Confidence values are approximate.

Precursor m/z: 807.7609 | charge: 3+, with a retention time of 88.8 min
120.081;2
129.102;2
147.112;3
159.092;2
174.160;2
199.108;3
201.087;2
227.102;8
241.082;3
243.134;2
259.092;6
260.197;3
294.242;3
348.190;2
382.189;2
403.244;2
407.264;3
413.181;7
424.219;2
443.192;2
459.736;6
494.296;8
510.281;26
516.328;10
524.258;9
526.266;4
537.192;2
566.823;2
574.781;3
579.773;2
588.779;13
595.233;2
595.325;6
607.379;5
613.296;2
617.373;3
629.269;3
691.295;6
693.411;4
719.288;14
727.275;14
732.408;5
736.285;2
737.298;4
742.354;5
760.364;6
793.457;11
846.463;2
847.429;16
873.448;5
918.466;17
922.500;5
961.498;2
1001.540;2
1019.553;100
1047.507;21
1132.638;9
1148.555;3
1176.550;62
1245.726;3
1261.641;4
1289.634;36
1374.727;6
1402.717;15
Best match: RVFITDDAEELIPEWLSFIK (confidence 0.99)
Cleavages seen: 17 of 19; Protein match: Heat shock protein 90 homolog (HSP90, P46598); Taxon: Candida albicans; Observed mass: 2420.261 Da; Residues whose order the peaks leave open: R1-F3
Identified fragments: y1+ (147.112) | y2+ (260.197) | y3+ (407.264) | y4+ (494.296) | y5+ (607.379) | y6+ (793.457) | y7+ (922.500) | y8+ (1019.553) | y8++ (510.281) | y9+ (1132.638) | y9++ (566.823) | y10+ (1245.726) | b3+ (403.244) | b4+ (516.328) | b5+ (617.373) | b6+ (732.408) | b7+ (847.429) | b7++ (424.219) | b8+ (918.466) | b8++ (459.736) | b9+ (1047.507) | b9++ (524.258) | b10+ (1176.550) | b10++ (588.779) | b11+ (1289.634) | b12+ (1402.717) | y1-H2O+ (129.102) | y8-H2O+ (1001.540) | b2-NH3++ (120.081) | b10-H2O++ (579.773) | a10+ (1148.555) | a11+ (1261.641) | a12+ (1374.727) | int PE-CO (199.108) | int AE (201.087) | int PE (227.102) | int EE-H2O (241.082) | int EL (243.134) | int EE (259.092) | int LSF (348.190) | int PEW (413.181) | int IPEW (526.266) | int PEWLS (613.296) | int PEWLSF (760.364) | Imm-W (159.092)

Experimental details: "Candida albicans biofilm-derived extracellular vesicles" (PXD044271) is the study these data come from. The sample was prepared from Candida albicans. The proteins had been digested by trypsin. Instrument: Q Exactive HF.